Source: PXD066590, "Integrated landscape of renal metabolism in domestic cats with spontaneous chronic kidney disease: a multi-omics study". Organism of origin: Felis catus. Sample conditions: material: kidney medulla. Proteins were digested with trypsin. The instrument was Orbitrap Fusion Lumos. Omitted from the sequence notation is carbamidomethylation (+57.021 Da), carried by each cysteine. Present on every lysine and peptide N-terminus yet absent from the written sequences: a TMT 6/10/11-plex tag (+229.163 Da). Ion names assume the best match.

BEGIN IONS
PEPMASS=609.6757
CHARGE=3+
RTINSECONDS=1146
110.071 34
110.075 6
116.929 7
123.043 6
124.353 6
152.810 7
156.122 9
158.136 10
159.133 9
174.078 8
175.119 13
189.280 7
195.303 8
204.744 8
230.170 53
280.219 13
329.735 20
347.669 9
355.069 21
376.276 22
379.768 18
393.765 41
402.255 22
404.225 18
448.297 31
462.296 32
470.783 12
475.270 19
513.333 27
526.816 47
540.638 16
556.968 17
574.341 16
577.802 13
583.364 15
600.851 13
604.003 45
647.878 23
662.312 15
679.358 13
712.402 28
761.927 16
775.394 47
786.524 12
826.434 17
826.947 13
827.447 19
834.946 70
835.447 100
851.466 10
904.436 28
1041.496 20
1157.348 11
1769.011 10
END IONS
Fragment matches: 110.07: imm(H), 175.12: y1, 230.17: tag ion, 329.74: b2^2, 393.77: b3^2, 404.23: y3, 462.30: b4^2, 526.82: b5^2, 583.36: b6^2, 604.00: precursor-NH3^3, 647.88: b7^2, 662.31: y5, 712.40: b8^2, 775.39: y6, 786.52: b3, 826.95: b10^2, 827.45: b10^2 iso1, 904.44: y7, 1041.50: y8
Rank 1: KAQHELEEQTR (confidence 99%)
Formula: C72[13C]8H133N21[15N]2O25
Calculated monoisotopic mass: 1826.0052 Da
Share of listed intensity explained: 46%
Bond coverage: 8 of 10
Precursor neutral mass: 1826.005 Da